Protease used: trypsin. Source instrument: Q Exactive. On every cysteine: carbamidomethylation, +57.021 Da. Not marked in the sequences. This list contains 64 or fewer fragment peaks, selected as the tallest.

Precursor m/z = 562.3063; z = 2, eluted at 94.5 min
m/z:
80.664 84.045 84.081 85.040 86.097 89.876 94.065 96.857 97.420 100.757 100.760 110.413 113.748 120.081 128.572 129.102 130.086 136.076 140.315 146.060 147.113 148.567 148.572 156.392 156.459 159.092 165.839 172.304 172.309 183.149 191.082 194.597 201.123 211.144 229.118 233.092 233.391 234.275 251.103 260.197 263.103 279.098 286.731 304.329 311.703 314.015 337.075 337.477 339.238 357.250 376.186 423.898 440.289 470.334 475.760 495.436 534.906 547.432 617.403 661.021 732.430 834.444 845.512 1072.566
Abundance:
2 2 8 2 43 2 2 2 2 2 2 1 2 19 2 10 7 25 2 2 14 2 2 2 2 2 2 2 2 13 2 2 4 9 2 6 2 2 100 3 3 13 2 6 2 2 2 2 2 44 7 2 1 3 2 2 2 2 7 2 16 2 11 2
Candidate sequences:
  DYLDFLPIK 0.99
Calculated monoisotopic mass: 1122.5961 Da | Error: +1.7 ppm | Matched intensity: 82% | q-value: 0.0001 | Residues the ladder does not order: D1-Y2
Peak labels: 84.081 immonium K-NH3; 86.097 immonium L/I; 120.081 immonium F; 129.102 y1-H2O; 130.086 y1-NH3; 136.076 immonium Y; 147.113 y1; 183.149 int(LP-CO); 201.123 int(LD-CO); 211.144 int(LP); 229.118 int(LD); 251.103 a2; 260.197 y2; 263.103 int(DF); 279.098 b2; 339.238 y3-H2O; 357.250 y3; 376.186 int(LDF); 470.334 y4; 617.403 y5; 732.430 y6; 845.512 y7